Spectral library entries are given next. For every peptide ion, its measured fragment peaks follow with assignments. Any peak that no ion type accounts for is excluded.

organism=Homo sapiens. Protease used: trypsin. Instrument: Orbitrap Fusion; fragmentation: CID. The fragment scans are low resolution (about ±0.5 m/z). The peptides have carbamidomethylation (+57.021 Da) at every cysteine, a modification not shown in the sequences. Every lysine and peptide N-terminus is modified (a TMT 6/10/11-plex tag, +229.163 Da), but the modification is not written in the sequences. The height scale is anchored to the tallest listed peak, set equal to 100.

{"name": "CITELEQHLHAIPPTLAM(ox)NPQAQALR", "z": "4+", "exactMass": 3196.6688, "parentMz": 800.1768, "peak_list": [[359.32, 3, "y3"], [558.43, 9, "y5 or y10^2"], [695.29, 8, "b16^3"], [719.02, 26, "b17^3"], [762.54, 25, "y14^2"], [768.03, 36, "b18^3"], [772.36, 10, "b11-H2O^2"], [781.60, 22, "b11^2"], [783.35, 33, "y7"], [784.67, 30, "y21^3"], [838.32, 100, "b20^3 or b12^2"], [880.84, 10, "b21^3"], [886.48, 2, "b13^2"], [897.42, 11, "y8"], [898.38, 4, "y8 13C"], [904.82, 16, "b22^3"], [947.19, 29, "b23^3"], [985.46, 4, "b15^2"], [1008.66, 23, "b25^3"], [1078.01, 10, "b17^2"], [1208.07, 9, "b19^2"]]}
Confidence in the match: very high, 99%